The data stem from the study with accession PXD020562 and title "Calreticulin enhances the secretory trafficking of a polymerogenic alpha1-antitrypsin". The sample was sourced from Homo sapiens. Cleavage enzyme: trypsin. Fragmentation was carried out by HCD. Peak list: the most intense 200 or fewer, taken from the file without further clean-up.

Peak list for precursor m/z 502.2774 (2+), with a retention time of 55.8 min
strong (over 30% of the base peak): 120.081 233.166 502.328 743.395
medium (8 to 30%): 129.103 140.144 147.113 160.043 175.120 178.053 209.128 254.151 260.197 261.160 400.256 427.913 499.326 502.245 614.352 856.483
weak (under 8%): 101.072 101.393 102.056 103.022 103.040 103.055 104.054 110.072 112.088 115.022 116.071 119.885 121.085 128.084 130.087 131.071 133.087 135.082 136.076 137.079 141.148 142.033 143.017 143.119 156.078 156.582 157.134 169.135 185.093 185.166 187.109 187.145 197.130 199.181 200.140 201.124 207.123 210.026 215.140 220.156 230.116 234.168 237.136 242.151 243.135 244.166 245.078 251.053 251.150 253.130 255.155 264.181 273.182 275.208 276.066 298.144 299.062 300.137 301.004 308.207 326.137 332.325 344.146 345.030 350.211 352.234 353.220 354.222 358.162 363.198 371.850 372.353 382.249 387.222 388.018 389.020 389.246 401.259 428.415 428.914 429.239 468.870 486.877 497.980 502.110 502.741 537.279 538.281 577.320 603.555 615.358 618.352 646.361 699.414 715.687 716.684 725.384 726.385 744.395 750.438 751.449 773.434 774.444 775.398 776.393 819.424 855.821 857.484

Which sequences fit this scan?
TKVAVDENK
Probability: 90%

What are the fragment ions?
743.395 b7, 400.256 b4, 129.103 y1-H2O, 147.113 y1, 499.326 b5, 614.352 b6, 725.384 b7-H2O, 744.395 b7+i, 130.087 y1-NH3, 102.056 imm(E), 382.249 b4-H2O, 726.385 b7-H2O+i, 363.198 b7-H2O^2, 615.358 b6+i, 401.259 b4+i

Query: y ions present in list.
y1.

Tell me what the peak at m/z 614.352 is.
Identity of m/z 614.352: b6 - the first 6 residues (TKVAVD), charge 1+.

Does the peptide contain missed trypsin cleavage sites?
1 in total, after K2.

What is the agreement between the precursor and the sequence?
Theoretical m/z = 502.2746, thus error = +5.6 ppm.